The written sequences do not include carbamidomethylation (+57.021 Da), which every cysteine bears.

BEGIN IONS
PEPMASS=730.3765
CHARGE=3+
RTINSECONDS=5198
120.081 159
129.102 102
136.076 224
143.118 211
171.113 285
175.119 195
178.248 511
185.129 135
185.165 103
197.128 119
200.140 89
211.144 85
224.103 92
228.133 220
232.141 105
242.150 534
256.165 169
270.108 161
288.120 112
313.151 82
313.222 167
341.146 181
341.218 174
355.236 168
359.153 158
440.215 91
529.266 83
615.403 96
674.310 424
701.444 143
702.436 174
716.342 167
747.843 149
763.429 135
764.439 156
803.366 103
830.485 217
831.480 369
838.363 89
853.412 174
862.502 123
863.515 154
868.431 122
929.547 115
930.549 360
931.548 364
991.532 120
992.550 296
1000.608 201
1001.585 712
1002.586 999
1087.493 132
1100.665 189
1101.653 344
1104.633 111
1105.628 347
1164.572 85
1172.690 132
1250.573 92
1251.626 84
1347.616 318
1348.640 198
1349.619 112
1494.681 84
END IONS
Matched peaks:
* 175.12 = y1
* 716.34 = y6
* 853.41 = y7
* 1087.49 = y9
* 1250.57 = y10
* 1347.62 = y11
* 674.31 = y11++
* 1494.68 = y12
* 747.84 = y12++
* 868.43 = y14++
* 171.11 = b2
* 242.15 = b3
* 341.22 = b4
* 803.37 = y13-NH3++
* 143.12 = a2
* 313.22 = a4
* 228.13 = int. GAV
* 355.24 = int. LLQ
* 120.08 = Imm-F
* 136.08 = Imm-Y
Sequence: LGAVLLQFPYSFHNNQANR
Estimated confidence: highly likely, 90%
PTMs: none | Elemental formula: C100H149N29O27 | Explained intensity: 32% | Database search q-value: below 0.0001 | Order not shown by the fragments: L1-G2, L6-Q7, S11-F12, N14-N18

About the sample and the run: Organism(s): Moorella thermoacetica ATCC 39073. Recorded for this sample: strain: ATCC 39073. Protease used: trypsin. Precursors were fragmented using HCD; instrument: Orbitrap Fusion Lumos.